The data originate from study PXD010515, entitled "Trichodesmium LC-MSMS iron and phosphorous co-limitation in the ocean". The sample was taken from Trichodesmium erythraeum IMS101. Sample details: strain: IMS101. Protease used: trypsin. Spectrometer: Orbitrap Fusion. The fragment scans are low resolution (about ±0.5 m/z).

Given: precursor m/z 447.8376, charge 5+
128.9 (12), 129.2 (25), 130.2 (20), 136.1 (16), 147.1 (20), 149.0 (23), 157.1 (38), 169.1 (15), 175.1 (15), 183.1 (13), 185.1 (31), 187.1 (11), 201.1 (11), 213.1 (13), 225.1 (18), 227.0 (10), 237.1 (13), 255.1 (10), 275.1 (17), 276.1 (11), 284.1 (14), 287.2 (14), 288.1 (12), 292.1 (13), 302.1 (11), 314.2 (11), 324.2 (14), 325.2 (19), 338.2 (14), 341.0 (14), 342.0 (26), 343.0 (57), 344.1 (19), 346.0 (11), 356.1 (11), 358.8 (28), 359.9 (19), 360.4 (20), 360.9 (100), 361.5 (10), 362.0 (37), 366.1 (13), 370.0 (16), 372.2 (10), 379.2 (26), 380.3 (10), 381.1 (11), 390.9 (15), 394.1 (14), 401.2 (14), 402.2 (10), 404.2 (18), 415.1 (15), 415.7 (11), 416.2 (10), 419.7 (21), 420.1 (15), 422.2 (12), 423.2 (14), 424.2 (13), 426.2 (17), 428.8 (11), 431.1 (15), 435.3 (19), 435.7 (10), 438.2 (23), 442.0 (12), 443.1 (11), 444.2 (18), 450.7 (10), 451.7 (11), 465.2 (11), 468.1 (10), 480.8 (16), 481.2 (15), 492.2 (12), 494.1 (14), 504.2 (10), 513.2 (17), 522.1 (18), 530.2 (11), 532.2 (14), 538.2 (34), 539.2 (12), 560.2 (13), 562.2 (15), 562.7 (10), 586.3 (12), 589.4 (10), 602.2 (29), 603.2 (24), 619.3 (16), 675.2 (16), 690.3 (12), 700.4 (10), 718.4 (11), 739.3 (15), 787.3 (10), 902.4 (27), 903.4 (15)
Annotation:
m/z 147.1: y1 +K
m/z 465.2: y4 +NGM(+15.99)
m/z 602.2: y5 +H
m/z 739.3: y6 +H
m/z 562.2: y10++
m/z 185.1: b2 +LA
m/z 314.2: b3 +E
m/z 415.1: b4 +T
m/z 902.4: b8
m/z 157.1: a2
m/z 136.1: imm Y
m/z 903.4: b8 isotope
Peptide call: LAETYKPVPLVADVHHNGM(+15.99)K - 0.99
Mods: oxidation on M19
Molecular formula: C100H159N27O29S
Calculated mass: 2234.1518 Da
Precursor mass error: -0.1 ppm
Backbone bonds with an ion: 9 of 19
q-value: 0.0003
Taxon: Trichodesmium erythraeum